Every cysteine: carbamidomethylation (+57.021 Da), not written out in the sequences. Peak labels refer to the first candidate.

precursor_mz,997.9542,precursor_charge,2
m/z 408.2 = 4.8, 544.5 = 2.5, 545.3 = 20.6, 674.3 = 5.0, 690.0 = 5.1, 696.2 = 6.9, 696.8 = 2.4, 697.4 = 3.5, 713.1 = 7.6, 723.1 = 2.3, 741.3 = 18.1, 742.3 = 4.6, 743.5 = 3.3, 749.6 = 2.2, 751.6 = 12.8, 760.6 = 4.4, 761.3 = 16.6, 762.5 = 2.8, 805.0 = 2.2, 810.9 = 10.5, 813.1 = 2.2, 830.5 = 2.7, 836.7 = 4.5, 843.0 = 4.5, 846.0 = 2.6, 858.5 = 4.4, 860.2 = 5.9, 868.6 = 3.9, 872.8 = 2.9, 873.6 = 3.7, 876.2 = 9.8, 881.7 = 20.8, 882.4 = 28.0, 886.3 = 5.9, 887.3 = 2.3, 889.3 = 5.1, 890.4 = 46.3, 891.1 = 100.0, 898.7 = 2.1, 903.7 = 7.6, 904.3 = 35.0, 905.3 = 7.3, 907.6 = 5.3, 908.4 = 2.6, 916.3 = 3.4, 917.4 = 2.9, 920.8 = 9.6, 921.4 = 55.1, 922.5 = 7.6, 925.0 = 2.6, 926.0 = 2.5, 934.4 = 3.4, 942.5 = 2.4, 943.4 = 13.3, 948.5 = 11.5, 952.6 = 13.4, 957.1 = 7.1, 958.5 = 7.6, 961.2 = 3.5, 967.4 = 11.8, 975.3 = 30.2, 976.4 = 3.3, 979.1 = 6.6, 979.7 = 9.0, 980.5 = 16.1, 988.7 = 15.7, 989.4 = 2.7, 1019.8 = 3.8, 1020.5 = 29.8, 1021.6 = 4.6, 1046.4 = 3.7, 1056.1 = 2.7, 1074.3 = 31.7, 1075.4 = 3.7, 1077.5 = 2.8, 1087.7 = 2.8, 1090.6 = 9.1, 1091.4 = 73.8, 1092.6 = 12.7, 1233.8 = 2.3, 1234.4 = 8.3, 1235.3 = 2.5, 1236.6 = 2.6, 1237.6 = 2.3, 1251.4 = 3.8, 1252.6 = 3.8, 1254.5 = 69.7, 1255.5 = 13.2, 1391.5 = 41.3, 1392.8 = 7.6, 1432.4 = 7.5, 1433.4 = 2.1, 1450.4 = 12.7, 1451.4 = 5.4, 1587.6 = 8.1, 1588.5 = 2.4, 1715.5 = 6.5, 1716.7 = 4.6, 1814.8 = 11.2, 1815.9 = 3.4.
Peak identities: y3 +QVR(+6.02) at 408.2; y4 +H at 545.3; y5 +E at 674.3; y6 +S at 761.3; y7 +C at 921.4; y8 +V at 1020.5; y9 +A at 1091.4; y10 +Y at 1254.5; y11 +H at 1391.5; y13 2+ +TQ at 810.9; y14 2+ +C at 891.1; y15 2+ +D at 948.5; b6 at 741.3; b7 +Y at 904.3; b8 +A at 975.3; b9 +V at 1074.3; b10 +C at 1234.4; b12 +SE at 1450.4; b13 +H at 1587.6; b14 +Q at 1715.5; b15 +V at 1814.8; y10-H2O at 1236.6; b7-H2O at 886.3; b12-H2O at 1432.4; a7 at 876.2; a9 at 1046.4; precursor-H2O 2+ at 988.7; b6 isotope at 742.3; y6 isotope at 762.5; b7 isotope at 905.3; y7 isotope at 922.5; b8 isotope at 976.4; y8 isotope at 1021.6; b9 isotope at 1075.4; y9 isotope at 1092.6; b10 isotope at 1235.3; y10-H2O isotope at 1237.6; y10 isotope at 1255.5; b12 isotope at 1451.4; b13 isotope at 1588.5; b14 isotope at 1716.7; b15 isotope at 1815.9
ID: VDCTQHYAVCSEHQVR(+6.02)
Match confidence: 0.99
Mods: a heavy SILAC label on R16
Molecular formula: C75[13C]6H125N27O28S2
Calculated monoisotopic mass: 1993.8830 Da
Precursor error: +5.4 ppm
Cleavages seen: 14 of 15
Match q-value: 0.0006
Taxon: Mus musculus

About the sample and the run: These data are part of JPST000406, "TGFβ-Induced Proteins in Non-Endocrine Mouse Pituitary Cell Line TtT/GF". The sample is from Mus musculus. The sample: strain: TtT/GF; material: cultured cells; silac mix: vehicle (light) and SB431542 TGFβ receptor I inhibitor (heavy); fraction: fraction 13. Digestion protease: trypsin. MS/MS acquired on LTQ Orbitrap. Fragments were measured at unit resolution, so match them within 0.5 m/z.